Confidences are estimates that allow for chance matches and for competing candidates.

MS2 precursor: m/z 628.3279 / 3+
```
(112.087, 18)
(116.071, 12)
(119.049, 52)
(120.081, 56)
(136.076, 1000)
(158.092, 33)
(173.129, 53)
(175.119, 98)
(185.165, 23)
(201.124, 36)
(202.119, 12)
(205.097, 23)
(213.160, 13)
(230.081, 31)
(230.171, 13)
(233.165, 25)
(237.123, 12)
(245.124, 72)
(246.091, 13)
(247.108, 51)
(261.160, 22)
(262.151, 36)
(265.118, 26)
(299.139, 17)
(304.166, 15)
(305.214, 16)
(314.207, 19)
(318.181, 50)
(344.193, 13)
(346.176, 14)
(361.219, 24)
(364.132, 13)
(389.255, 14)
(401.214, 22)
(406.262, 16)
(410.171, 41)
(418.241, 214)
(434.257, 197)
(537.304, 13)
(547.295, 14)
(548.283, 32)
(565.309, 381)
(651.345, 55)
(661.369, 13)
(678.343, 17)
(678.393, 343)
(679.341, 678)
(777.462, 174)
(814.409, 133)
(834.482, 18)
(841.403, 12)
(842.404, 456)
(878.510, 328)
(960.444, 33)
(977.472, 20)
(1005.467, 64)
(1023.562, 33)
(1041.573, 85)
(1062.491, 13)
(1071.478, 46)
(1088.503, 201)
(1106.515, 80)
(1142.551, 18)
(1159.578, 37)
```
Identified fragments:
175.119 → y1 +R
262.151 → y2 +S
361.219 → y3 +V
418.241 → y4 +G
565.309 → y5 +F
678.393 → y6 +L
777.462 → y7 +V
878.510 → y8 +T
1041.573 → y9 +Y
434.257 → b1 +(tmtpro)-E
679.341 → b3 +MN
842.404 → b4 +Y
1005.467 → b5 +Y
1106.515 → b6 +T
158.092 → y1-NH3
245.124 → y2-NH3
344.193 → y3-NH3
401.214 → y4-NH3
548.283 → y5-NH3
661.369 → y6-NH3
1023.562 → y9-H2O
1088.503 → b6-H2O
406.262 → a1
537.304 → a2
651.345 → a3
814.409 → a4
977.472 → a5
173.129 → internal-TV-CO
185.165 → internal-VL-CO
201.124 → internal-TV
205.097 → internal-FG
213.160 → internal-VL
233.165 → internal-LF-CO
237.123 → internal-YT-CO
246.091 → internal-MN
247.108 → internal-YT-H2O
261.160 → internal-LF
265.118 → internal-YT
304.166 → internal-FGV
314.207 → internal-TVL
318.181 → internal-LFG
112.087 → imm. R-NH3
120.081 → imm. F
136.076 → imm. Y
305.214 → whole tag
Possible identities: {"(tmtpro)-EMNYYTVLFGVSR": "very high"}
Modifications: a TMTpro tag on the N-terminus
Formula: C80[13C]7H132N18[15N]2O24S
Theoretical neutral mass: 1881.9620 Da
Error: -0.0 ppm
Bond coverage: 11 of 12
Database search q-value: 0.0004
From protein: Citrate synthase (CS, A0A9F2Q3X3)
Organism: Python bivittatus

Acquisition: The origin of the sample is Python bivittatus. Conditions of this sample: material: heart ventricle tissue; mixed: pooled feeding timepoints (TMT multiplex). Peptides were produced with trypsin as the protease. Mass spectrometer: Q Exactive HF-X. The software merged each recognised isotope cluster into one peak at charge 1.